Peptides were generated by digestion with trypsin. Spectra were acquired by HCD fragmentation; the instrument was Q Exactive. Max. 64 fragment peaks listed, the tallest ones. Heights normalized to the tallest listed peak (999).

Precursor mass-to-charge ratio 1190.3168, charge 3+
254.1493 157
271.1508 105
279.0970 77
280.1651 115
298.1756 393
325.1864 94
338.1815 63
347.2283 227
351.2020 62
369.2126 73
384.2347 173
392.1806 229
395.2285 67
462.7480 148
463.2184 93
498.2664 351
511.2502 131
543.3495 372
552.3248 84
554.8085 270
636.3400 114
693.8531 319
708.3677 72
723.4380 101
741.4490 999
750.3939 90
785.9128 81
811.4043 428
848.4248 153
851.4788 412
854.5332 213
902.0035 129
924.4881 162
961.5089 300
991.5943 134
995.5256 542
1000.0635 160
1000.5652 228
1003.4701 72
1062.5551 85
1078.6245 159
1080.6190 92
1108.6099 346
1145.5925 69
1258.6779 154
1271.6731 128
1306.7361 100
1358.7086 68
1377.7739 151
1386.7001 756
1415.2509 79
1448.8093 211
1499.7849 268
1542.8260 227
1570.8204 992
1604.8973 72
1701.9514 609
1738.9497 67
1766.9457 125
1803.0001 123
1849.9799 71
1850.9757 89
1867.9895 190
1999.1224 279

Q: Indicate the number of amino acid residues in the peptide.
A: Peptide length = 35 residues.

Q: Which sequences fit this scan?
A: NRLPAGSDLALYDIAPVTPGVAADLSHIPTPVSIK
Est. probability: 0.99
Alternative assignments: none found

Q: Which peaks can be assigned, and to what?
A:
y3 +SIK 347.2283
y5 +PV 543.3495
y7 +PT 741.4490
y8 +I 854.5332
y9 +H 991.5943
y10 +S 1078.6245
y12 +DL 1306.7361
y13 +A 1377.7739
y14 +A 1448.8093
y16 +GV 1604.8973
y17 +P 1701.9514
y17^2+ 851.4788
y18 +T 1803.0001
y18^2+ 902.0035
y20 +PV 1999.1224
y20^2+ 1000.0635
b2 +NR 271.1508
b3 +L 384.2347
b5 +PA 552.3248
b8 +GSD 811.4043
b9 +L 924.4881
b9^2+ 462.7480
b10 +A 995.5256
b10^2+ 498.2664
b11 +L 1108.6099
b11^2+ 554.8085
b12 +Y 1271.6731
b12^2+ 636.3400
b13 +D 1386.7001
b13^2+ 693.8531
b14 +I 1499.7849
b14^2+ 750.3939
b15 +A 1570.8204
b15^2+ 785.9128
b17 +PV 1766.9457
b18 +T 1867.9895
y7-H2O 723.4380
b18-H2O 1849.9799
b18-NH3 1850.9757
a11 1080.6190
a13 1358.7086
a15 1542.8260
a17 1738.9497
PGV internal 254.1493
YD internal 279.0970
PVT-H2O internal 280.1651
PVT internal 298.1756
PGVA internal 325.1864
LSH internal 338.1815
APVT internal 369.2126
LYD internal 392.1806
PVTP internal 395.2285
ALYD internal 463.2184
PGVAAD internal 511.2502
y20^2+ isotope 1000.5652

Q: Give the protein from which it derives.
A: Malate dehydrogenase (mdh, B6EL39), residues 22 to 56.

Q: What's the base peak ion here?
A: You are looking at y7 at m/z 741.4490, which corresponds to the last 7 residues (PTPVSIK), charge 1+.

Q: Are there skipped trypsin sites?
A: 1 missed, following R2.